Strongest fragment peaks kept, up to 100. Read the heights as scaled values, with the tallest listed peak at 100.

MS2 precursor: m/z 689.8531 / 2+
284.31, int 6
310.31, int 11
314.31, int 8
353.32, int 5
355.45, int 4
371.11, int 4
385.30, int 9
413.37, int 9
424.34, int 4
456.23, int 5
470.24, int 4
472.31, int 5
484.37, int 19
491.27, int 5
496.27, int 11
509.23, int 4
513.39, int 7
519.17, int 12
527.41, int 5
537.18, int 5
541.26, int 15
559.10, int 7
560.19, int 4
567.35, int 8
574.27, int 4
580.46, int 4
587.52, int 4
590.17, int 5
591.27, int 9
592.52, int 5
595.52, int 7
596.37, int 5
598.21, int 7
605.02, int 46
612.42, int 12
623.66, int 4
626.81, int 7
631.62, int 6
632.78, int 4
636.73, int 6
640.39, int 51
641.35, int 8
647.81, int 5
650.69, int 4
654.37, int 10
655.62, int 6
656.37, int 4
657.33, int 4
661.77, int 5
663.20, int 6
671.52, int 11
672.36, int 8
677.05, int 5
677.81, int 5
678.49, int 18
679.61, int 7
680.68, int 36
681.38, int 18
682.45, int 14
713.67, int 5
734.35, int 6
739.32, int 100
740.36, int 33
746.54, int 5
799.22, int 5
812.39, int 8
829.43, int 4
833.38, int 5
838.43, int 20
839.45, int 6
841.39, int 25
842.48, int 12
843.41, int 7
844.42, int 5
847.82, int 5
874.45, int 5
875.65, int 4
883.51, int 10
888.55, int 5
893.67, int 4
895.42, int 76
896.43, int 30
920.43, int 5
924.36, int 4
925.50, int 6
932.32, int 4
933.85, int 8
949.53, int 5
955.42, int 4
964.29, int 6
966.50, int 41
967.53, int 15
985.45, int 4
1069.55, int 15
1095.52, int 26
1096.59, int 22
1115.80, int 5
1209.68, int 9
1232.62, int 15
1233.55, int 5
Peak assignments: y2 +YK at 310.31, y3 +W at 496.27, y4 +A at 567.35, y6 +GD at 739.32, y7 +V at 838.43, y8 +G at 895.42, y9 +A at 966.50, y10 +E at 1095.52, y11++ +I at 605.02, b3 +VAI at 284.31, b4 +E at 413.37, b5 +A at 484.37, b6 +G at 541.26, b7 +V at 640.39, b9 +GD at 812.39, b10 +A at 883.51, b11 +W at 1069.55, b12 +Y at 1232.62, y9-NH3 at 949.53, a4 at 385.30, a5 at 456.23, a7 at 612.42, parent-H2O++ at 680.68, b7 M+1 at 641.35, y6 M+1 at 740.36, y7 M+1 at 839.45, y8 M+1 at 896.43, y9 M+1 at 967.53, y10 M+1 at 1096.59, b12 M+1 at 1233.55
Peptide: VAIEAGVGDAWYK (99%)
Mods: none | Error: -0.9 ppm | Explained intensity: 60% | Cleavages seen: 10 of 12 | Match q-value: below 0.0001

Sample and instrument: Species in the dataset: Bathymodiolus thermophilus and Bathymodiolus azoricus. Sample conditions: material: gill tissue. Proteolysis was carried out with trypsin. Fragments were measured at unit resolution, so match them within 0.5 m/z.